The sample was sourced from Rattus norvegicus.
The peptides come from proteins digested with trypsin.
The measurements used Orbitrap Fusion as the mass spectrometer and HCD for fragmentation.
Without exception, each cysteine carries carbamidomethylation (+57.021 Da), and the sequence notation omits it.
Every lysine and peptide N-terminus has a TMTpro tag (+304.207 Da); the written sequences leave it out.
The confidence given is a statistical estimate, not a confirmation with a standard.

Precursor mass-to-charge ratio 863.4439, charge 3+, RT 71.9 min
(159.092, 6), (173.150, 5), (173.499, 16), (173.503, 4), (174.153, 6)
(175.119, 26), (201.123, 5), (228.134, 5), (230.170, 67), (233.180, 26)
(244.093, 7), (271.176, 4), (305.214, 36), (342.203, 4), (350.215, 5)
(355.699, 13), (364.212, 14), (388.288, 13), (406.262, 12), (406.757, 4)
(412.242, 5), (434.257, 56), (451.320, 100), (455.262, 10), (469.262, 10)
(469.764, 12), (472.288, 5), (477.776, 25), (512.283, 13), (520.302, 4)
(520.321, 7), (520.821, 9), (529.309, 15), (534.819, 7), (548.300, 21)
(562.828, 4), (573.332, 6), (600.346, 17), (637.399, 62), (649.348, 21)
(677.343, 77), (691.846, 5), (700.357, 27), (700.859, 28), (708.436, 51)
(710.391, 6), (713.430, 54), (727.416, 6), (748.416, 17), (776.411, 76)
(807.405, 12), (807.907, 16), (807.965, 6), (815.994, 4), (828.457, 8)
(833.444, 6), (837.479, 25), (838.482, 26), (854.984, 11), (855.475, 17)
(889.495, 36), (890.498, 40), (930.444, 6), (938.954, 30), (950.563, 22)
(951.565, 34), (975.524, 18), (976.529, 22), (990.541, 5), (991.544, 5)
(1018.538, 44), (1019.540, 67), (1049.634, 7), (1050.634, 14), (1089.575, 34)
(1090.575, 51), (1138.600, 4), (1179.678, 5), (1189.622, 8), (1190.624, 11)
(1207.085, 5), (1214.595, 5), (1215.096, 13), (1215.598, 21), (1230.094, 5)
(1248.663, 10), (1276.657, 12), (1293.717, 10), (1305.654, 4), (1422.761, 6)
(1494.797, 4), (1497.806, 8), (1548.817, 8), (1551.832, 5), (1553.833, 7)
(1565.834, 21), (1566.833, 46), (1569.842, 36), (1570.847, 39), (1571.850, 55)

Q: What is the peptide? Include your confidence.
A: REHINLGCDVDFDIAGPSIR
Est. probability: 98%

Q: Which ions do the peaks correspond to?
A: 713.430 y7 | 305.214 cleaved tag | 700.859 b9++ iso1 | 700.357 b9++ | 175.119 y1 | 477.776 b5++ | 976.529 y9 iso1 | 975.524 y9 | 600.346 y6 | 807.907 b11++ iso1 | 529.309 y5 | 364.212 b3++ | 512.283 y5-NH3 | 355.699 b3-NH3++ | 807.405 b11++ | 1190.624 y11 iso1 | 455.262 y4-NH3 | 469.262 b5-NH3++ | 828.457 y8 | 1189.622 y11 | 573.332 b2-NH3 | 727.416 b3 | 710.391 b3-NH3 | 691.846 b9-NH3++ | 472.288 y4 | 412.242 b4-NH3++ | 228.134 y4-NH3++ | 271.176 y2-NH3 | 562.828 b7++
Probably mixed in: ENEVLEAWK/2 at m/z 863.49, with 451.320 y1 | 548.300 b2 | 637.399 y2 | 677.343 b3 | 708.436 y3 | 776.411 b4 | 837.479 y4 | 889.495 b5 | 950.563 y5 | 1018.538 b6 | 1049.634 y6 | 1089.575 b7